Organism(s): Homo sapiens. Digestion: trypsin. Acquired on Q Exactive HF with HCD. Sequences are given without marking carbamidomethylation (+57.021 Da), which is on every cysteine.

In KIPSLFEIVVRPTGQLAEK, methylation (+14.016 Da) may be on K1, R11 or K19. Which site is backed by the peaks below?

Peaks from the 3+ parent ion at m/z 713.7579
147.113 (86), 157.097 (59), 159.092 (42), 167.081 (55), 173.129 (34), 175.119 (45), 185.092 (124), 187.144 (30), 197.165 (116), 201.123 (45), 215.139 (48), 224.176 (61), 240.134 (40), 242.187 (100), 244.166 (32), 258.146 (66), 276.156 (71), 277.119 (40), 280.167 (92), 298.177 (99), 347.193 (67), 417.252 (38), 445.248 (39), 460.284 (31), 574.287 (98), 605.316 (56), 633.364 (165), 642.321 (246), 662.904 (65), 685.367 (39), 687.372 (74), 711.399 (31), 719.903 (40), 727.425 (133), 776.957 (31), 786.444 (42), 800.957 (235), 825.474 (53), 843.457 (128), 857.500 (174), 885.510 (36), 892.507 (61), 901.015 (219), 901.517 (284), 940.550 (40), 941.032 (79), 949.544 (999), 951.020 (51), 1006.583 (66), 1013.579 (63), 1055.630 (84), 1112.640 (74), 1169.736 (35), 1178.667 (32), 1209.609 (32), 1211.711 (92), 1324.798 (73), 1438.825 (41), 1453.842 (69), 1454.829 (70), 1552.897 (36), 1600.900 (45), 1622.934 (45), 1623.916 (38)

The position is R11, as in KIPSLFEIVVR(me)PTGQLAEK. The ions y_1 at 147.113, y_2 at 276.156 and y_8 at 843.457 fit R11 and not K19. Ion(s) y_14^2+ at 800.957, y_16^2+ at 901.015 and y_17^2+ at 949.544: match for R11, no match for K1.

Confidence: 90%
Peak identities: [(147.113, "y_1"), (157.097, "int. PS-CO"), (167.081, "int. PS-H2O"), (173.129, "int. SL-CO"), (185.092, "int. PS"), (201.123, "int. SL"), (224.176, "b_2-H2O"), (242.187, "b_2"), (258.146, "y_2-H2O"), (276.156, "y_2"), (277.119, "int. FE"), (280.167, "int. IPS-H2O"), (298.177, "int. IPS"), (347.193, "y_3"), (445.248, "int. PSLF"), (574.287, "int. PSLFE"), (633.364, "y_17^3+"), (662.904, "y_12^2+"), (687.372, "int. PSLFEI"), (727.425, "y_13^2+"), (800.957, "y_14^2+"), (843.457, "y_8"), (857.500, "y_15^2+"), (892.507, "y_16-NH3^2+"), (901.015, "y_16^2+"), (901.517, "y_16^2+ isotope"), (941.032, "y_17-NH3^2+"), (949.544, "y_17^2+"), (1013.579, "y_9"), (1112.640, "y_10"), (1211.711, "y_11"), (1324.798, "y_12"), (1453.842, "y_13"), (1600.900, "y_14")]